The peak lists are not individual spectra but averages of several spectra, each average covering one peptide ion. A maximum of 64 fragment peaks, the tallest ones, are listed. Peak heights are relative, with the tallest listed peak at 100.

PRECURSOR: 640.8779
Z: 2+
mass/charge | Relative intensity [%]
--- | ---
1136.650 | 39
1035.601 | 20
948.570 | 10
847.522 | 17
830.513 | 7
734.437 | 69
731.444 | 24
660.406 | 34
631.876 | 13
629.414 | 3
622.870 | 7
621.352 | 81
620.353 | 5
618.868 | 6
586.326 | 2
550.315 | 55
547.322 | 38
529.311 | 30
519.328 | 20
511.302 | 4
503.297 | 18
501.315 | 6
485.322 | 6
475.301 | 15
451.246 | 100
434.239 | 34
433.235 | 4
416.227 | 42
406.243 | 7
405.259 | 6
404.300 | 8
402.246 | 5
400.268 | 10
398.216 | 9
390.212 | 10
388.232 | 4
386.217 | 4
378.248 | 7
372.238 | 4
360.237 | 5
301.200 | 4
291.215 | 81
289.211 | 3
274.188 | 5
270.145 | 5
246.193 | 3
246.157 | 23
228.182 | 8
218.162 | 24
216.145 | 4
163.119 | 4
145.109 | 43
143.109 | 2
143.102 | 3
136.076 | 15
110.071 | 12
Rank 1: [iTRAQ4plex]-TSTILAVC[Carbamidomethyl]K[iTRAQ4plex]
Confidence: confident
Monoisotopic mass: 1279.7413 Da
Share of listed intensity explained: 76%
Residues whose order the peaks leave open: none
Peak labels: 451.246 y2 | 291.215 y1 | 621.352 y4 | 734.437 y5 | 550.315 y3 | 145.109 whole tag | 416.227 b3-H2O | 547.322 b4 | 660.406 b5 | 434.239 b3 | 529.311 b4-H2O | 731.444 b6 | 218.162 a1 | 246.157 b1 | 1035.601 y8 | 519.328 a4 | 847.522 y6 | 631.876 parent-H2O^2+ | 948.570 y7 | 830.513 b7 | 406.243 a3 | 274.188 y1-NH3 | 433.235 y2-H2O

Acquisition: The sample was taken from Plasmodium falciparum. Frag. method: HCD.